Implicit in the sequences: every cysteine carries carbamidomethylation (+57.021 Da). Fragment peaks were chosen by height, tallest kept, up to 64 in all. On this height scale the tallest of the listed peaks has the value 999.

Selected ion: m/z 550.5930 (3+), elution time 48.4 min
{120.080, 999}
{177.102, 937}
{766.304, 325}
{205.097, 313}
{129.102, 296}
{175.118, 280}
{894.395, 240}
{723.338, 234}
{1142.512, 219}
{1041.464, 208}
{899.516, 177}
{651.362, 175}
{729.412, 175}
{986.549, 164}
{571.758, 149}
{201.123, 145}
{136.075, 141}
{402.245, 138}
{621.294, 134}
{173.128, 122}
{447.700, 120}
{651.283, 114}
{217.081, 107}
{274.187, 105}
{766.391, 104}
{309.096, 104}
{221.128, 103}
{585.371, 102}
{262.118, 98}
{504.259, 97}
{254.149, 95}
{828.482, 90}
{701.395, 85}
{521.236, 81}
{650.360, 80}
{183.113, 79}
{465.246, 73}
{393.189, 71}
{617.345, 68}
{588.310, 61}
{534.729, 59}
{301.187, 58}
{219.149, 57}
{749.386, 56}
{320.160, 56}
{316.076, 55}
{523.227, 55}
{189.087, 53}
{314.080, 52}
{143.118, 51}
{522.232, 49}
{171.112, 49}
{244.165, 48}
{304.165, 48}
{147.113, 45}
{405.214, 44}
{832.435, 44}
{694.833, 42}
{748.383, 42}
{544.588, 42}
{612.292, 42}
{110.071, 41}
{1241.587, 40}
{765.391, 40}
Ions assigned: imm(F) = 120.08 | y1 = 175.12 | a2 = 177.10 | ES-28 internal = 189.09 | b2 = 205.10 | ES internal = 217.08 | b3 = 262.12 | GFV internal = 304.17 | y3 = 393.19 | GFVT internal = 405.21 | y7(2+) = 447.70 | y8(2+) = 521.24 | y4 = 522.23 | precursor-18(3+) = 544.59 | y9(2+) = 571.76 | y10-18(2+) = 612.29 | y10(2+) = 621.29 | y11(2+) = 694.83 | y12(2+) = 723.34 | y6 = 766.30 | y7 = 894.40 | y8 = 1041.46 | y9 = 1142.51 | y10 = 1241.59
Sequence: GFGFVTFKDEESMR
ID confidence: confident
Theoretical neutral mass: 1648.7555 Da
Error: +1.0 ppm
Matched intensity: 57%
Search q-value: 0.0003
Observed mass: 1648.757 Da
Another precursor seems to contribute: ISAVDLSLGPK [z=2] - y1 = 147.11 | b2 = 201.12 | y2 = 244.17 | y3 = 301.19 | y7 = 729.41 | y8 = 828.48 | y9 = 899.52 | y10 = 986.55

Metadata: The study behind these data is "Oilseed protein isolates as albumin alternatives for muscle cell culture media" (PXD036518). Sample conditions: organism: Brassica napus; material: rapeseed protein isolate; extract: alkaline extraction, acid precipitation, soluble at pH 7.2, ultrafiltration 3 kDa. Protease used: trypsin. Fragmentation by HCD; spectra measured on Orbitrap Exploris 480.